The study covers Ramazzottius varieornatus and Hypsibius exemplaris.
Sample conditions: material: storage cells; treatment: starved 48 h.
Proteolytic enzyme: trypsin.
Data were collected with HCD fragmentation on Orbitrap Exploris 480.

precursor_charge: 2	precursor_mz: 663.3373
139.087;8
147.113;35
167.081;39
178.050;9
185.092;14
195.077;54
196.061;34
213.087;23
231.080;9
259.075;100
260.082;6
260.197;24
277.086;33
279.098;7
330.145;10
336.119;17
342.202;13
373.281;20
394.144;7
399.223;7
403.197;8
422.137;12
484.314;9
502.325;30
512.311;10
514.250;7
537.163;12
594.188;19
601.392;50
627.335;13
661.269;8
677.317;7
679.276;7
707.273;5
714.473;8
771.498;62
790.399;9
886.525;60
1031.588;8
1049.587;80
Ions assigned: 147.113 -> y1 | 213.087 -> b2-CH4SO | 259.075 -> b2-H2O | 260.197 -> y2 | 277.086 -> b2 | 279.098 -> internal YD | 336.119 -> internal YDG | 342.202 -> internal IVE | 373.281 -> y3 | 399.223 -> internal GIVE | 422.137 -> b3-H2O | 484.314 -> y4-H2O | 502.325 -> y4 | 537.163 -> b4-H2O | 594.188 -> b5-H2O | 601.392 -> y5 | 707.273 -> b6-H2O | 714.473 -> y6 | 771.498 -> y7 | 886.525 -> y8 | 1049.587 -> y9
Peptide matches:
1) EM(+15.99)YDGIVELIK | 0.99
PTMs: oxidation on M2
Formula: C59H96N12O20S
Intensity explained: 70%
Backbone bonds with an ion: 9 of 10
Order taken from the database: E1-M2